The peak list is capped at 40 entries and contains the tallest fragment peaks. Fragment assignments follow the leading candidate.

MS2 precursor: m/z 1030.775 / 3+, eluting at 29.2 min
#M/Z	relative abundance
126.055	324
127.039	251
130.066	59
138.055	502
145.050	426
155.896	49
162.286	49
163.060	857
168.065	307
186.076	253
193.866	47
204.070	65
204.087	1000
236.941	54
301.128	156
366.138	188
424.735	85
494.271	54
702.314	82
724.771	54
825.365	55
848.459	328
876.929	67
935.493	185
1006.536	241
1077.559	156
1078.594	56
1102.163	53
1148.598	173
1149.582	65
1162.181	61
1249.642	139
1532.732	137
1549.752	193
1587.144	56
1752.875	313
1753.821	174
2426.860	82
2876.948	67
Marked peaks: 494.27 y4, 848.46 y8, 424.74 y8++, 935.49 y9, 1006.54 y10, 1077.56 y11, 1148.60 y12, 1249.64 y13, 301.13 b2, 702.31 b7, 138.06 oxonium HexNAc fragment, 168.07 oxonium HexNAc-2H2O, 186.08 oxonium HexNAc-H2O, 204.09 oxonium HexNAc, 366.14 oxonium HexHexNAc, 876.93 Y1++, 1549.75 Y0, 1752.88 Y1
Best candidate: N(+1540.53)WTAAASPSAVFATR [0.90]
Formula: C127H200N22O66; Calculated monoisotopic mass: 3089.2970 Da; Share of listed intensity explained: 59%; Bond coverage: 7 of 14; Protein's organism: Homo sapiens; Residues whose order the peaks leave open: N1-W2, P8-V11, F12-R15

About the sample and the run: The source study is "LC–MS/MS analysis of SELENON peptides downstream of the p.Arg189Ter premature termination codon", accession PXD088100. The sample under study is from Homo sapiens. Sample details: strain: HEK293; material: cultured cells; genotype: expressing wild-type SELENON (FLAG-tagged); treatment: sodium selenite; dose: 1 µM; extract: whole-cell lysate, gel-separated. The proteins underwent trypsin digestion. Measured on Q Exactive (HCD).